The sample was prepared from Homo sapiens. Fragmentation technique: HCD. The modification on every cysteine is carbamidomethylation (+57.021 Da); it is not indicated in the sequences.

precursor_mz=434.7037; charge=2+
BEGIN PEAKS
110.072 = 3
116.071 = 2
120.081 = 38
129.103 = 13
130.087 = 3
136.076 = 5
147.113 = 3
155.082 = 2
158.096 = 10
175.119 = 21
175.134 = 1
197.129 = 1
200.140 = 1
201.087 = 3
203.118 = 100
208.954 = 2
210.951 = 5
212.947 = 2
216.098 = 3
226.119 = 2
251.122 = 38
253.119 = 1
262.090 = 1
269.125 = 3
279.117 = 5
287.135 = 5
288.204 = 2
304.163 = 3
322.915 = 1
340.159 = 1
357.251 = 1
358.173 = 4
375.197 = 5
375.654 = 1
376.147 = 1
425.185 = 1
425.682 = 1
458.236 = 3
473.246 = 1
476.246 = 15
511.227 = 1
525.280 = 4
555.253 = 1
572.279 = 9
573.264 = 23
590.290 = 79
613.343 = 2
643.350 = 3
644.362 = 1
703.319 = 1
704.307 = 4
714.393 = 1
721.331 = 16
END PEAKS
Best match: FMNTAER
Match probability: 99%
PTMs: none | Molecular formula: C36H57N11O12S | Theoretical neutral mass: 867.3909 Da | Error: +2.3 ppm | Share of listed intensity explained: 59% | Stretches of unproven order: none
Explained peaks:
  120.08 imm F
  175.12 y1
  201.09 internal AE
  216.10 internal NT
  251.12 a2
  279.12 b2
  287.14 y2-NH3
  304.16 y2
  358.17 y3-NH3
  375.20 y3
  458.24 y4-H2O
  476.25 y4
  572.28 y5-H2O
  573.26 y5-NH3
  590.29 y5
  703.32 y6-H2O
  704.31 y6-NH3
  721.33 y6